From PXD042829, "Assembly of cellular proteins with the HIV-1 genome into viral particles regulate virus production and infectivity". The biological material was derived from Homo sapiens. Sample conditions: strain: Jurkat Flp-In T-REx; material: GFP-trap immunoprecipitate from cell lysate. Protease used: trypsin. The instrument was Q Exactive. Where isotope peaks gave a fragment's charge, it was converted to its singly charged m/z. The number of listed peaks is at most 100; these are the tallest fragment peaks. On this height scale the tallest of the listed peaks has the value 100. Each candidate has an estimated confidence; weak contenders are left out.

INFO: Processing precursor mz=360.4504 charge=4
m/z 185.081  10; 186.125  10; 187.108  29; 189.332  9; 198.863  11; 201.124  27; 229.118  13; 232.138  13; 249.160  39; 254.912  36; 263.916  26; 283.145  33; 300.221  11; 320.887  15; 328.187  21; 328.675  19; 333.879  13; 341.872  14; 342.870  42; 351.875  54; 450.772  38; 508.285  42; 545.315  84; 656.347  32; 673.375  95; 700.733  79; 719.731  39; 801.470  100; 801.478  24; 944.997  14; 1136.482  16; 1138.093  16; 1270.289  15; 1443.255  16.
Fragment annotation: 801.470 (y7), 673.375 (y6), 545.315 (y5), 508.285 (y9^2+), 450.772 (y8^2+), 283.145 (a2), 656.347 (y6-NH3), 201.124 (internal LD-CO), 328.187 (internal LDV), 328.675 (y6-NH3^2+), 232.138 (y2), 229.118 (internal LD), 186.125 (internal KG)
Potential peptides:
#1 FYLDVKQNAKGR (0.99)
Molecular formula: C65H103N19O18
Theoretical neutral mass: 1437.7728 Da
Error: -0.2 ppm
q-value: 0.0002
Measured neutral mass: 1437.772 Da
Order not fixed by the main ion series: F1-L3, N8-K10, G11-R12